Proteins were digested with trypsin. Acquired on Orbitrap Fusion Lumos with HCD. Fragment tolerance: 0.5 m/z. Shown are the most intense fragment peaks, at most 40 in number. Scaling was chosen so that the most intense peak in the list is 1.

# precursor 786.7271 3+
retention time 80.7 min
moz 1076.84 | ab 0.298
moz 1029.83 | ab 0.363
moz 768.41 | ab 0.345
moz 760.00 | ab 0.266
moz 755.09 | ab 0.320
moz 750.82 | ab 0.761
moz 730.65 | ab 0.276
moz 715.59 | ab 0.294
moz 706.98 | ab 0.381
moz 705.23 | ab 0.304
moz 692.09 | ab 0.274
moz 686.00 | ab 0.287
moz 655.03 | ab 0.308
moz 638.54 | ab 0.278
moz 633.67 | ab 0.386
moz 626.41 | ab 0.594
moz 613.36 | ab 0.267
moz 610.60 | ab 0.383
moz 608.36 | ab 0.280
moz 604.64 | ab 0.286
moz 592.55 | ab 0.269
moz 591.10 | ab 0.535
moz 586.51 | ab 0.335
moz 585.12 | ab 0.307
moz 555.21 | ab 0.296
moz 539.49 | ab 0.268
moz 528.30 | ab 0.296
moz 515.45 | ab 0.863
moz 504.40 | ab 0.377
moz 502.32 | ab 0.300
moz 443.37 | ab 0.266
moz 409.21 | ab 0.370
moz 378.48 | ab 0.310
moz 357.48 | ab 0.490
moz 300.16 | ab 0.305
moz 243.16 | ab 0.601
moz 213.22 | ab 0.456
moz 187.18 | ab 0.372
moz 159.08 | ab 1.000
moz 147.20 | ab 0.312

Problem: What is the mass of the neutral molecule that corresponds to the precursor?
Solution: The calculation (m/z − 1.00728) × 3 returns 2357.159 Da.

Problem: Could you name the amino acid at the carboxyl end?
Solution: Lysine, symbol K.

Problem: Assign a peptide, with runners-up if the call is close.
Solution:
1. LEVTWQTPSTWPDPESFPLK (confidence 0.99)

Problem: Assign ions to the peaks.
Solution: immonium W 159.08, y_9^2 515.45, y_13^2 750.82, b_2 243.16, y_3 357.48, y_4 504.40, y_9 1029.83, y_1 147.20, y_10^2 608.36, b_4 443.37

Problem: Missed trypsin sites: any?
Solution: No site was missed.